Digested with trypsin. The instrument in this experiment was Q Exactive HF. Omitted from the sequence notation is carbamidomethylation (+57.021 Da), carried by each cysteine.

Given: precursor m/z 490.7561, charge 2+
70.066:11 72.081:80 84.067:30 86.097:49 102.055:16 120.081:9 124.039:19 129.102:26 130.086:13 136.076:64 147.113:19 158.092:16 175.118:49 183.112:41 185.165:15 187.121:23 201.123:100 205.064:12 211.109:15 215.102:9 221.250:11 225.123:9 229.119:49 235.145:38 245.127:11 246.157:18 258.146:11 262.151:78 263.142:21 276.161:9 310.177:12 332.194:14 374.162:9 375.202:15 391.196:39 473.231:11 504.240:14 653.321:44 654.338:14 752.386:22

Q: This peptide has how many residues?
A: Length: 8 residues.

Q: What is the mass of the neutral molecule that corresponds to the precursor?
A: Neutral mass: 979.498 Da; formula: (m/z − 1.00728) × 2.

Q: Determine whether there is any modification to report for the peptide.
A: Nope.

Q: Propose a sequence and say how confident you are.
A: EVVYVESR (confidence 0.99)

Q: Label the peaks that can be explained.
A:
ion	m/z
V immonium	72.081
a_1	102.055
Y immonium	136.076
y_1-NH3	158.092
y_1	175.118
a_2	201.123
b_2-H2O	211.109
b_2	229.119
y_2-NH3	245.127
y_2	262.151
b_3-H2O	310.177
y_3-NH3	374.162
y_3	391.196
b_4-H2O	473.231
y_5	653.321
y_6	752.386

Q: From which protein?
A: Xaa-Pro dipeptidyl-peptidase (pepX, Q04L26, Streptococcus pneumoniae), residues 169 to 176.

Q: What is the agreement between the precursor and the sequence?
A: theoretical_mz=490.7560; error=+0.2 ppm.

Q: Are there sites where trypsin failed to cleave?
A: No, none.